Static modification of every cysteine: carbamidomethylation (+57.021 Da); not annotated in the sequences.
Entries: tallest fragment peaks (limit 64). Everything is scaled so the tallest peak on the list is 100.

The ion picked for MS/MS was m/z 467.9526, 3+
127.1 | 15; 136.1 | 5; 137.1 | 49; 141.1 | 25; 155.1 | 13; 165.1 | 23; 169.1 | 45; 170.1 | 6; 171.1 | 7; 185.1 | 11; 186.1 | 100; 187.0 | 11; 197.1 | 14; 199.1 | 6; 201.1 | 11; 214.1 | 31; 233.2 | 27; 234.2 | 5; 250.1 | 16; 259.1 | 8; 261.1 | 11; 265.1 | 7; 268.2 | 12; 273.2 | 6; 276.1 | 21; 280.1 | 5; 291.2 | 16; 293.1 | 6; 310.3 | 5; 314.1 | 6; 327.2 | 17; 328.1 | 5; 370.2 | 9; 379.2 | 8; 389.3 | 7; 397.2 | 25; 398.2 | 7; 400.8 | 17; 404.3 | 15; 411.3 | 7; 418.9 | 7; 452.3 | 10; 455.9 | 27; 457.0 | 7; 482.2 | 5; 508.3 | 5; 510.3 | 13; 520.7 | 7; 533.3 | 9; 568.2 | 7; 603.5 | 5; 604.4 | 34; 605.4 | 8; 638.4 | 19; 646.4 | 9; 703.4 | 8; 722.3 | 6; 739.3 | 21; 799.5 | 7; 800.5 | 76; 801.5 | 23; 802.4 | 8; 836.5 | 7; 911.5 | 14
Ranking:
1) NVIFQPVAELK(+8)K(+8): near certain
Modified residues: a heavy SILAC label on K11 and a heavy SILAC label on K12; Calculated monoisotopic mass: 1400.8362 Da; Protein: ATP-dependent 6-phosphofructokinase, platelet type (PFKP, Q01813); Organism: Homo sapiens
Fragment matches: {"137.1": "y(1)-H2O", "155.1": "y(1)", "186.1": "a(2)", "197.1": "b(2)-NH3", "214.1": "b(2)", "273.2": "y(2)-H2O", "291.2": "y(2)", "327.2": "b(3)", "397.2": "y(10)^3", "400.8": "y(7)^2", "404.3": "y(3)", "455.9": "y(8)-H2O^2", "533.3": "y(4)", "604.4": "y(5)", "605.4": "y(5) 13C", "703.4": "y(6)", "800.5": "y(7)", "801.5": "y(7) 13C"}

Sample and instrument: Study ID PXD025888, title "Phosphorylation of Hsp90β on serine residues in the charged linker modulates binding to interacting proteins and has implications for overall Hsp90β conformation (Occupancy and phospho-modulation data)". Biological source: Homo sapiens. Which instrument? Orbitrap Fusion. Fragments were measured at unit resolution, so match them within 0.5 m/z.